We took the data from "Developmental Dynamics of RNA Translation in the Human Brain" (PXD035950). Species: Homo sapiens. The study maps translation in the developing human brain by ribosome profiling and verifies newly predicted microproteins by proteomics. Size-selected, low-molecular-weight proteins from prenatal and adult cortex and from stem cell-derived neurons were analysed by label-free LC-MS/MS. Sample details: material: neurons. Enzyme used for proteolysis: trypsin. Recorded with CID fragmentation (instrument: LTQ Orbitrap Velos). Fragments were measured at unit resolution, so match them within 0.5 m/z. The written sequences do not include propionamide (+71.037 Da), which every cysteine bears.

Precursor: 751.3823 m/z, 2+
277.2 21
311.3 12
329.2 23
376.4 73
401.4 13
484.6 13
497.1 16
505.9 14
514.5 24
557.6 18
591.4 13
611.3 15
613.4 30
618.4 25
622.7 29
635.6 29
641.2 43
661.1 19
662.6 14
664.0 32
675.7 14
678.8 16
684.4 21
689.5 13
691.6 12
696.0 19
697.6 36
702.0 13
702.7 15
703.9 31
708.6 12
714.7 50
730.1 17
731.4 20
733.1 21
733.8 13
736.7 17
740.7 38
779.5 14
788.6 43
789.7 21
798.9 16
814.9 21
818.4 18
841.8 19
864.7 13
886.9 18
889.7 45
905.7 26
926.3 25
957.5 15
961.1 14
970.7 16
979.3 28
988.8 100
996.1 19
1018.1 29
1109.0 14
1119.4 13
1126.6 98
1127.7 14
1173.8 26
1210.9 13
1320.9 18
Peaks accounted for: y2 +FY = 329.2, y4 +GQ = 514.5, y5 +V = 613.4, y6 +T = 714.7, y10 = 1126.6, b2 +YL = 277.2, b3 +V = 376.4, b6 +PSD = 675.7, b7 +L = 788.6, b8 +T = 889.7, b9 +V = 988.8, b11 +GQ = 1173.8, b12 +F = 1320.9, y2-H2O = 311.3, b9-H2O = 970.7, b7+i = 789.7, y10+i = 1127.7
Rank 1: YLVPSDLTVGQFY - 99%
Modifications: none
Theoretical neutral mass: 1500.7500 Da
Explained intensity: 40%